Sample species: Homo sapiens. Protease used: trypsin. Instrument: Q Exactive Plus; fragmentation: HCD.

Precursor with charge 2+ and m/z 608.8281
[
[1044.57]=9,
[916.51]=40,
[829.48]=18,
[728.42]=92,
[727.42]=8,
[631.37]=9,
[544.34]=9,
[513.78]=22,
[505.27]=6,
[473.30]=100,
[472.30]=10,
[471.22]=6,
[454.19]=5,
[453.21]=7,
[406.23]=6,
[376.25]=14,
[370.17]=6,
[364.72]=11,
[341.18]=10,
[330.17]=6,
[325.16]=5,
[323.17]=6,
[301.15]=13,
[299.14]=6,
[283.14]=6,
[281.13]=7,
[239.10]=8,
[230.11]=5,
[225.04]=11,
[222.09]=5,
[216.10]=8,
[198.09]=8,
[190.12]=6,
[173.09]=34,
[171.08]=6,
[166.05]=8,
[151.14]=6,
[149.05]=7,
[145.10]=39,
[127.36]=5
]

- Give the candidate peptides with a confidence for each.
  TAQSTPSAPPQK(+4.03) [99%]

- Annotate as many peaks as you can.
  y(1) (151.14), y(3) (376.25), y(4) (473.30), y(5) (544.34), y(6) (631.37), y(7) (728.42), y(7)^2 (364.72), y(8) (829.48), y(9) (916.51), y(10) (1044.57), b(2) (173.09), b(3) (301.15), y(8)-18^2 (406.23), y(10)-18^2 (513.78), b(3)-18 (283.14), b(4)-18 (370.17), b(5)-18 (471.22), a(2) (145.10), QS-18 internal (198.09), QS internal (216.10), PPQ internal (323.17)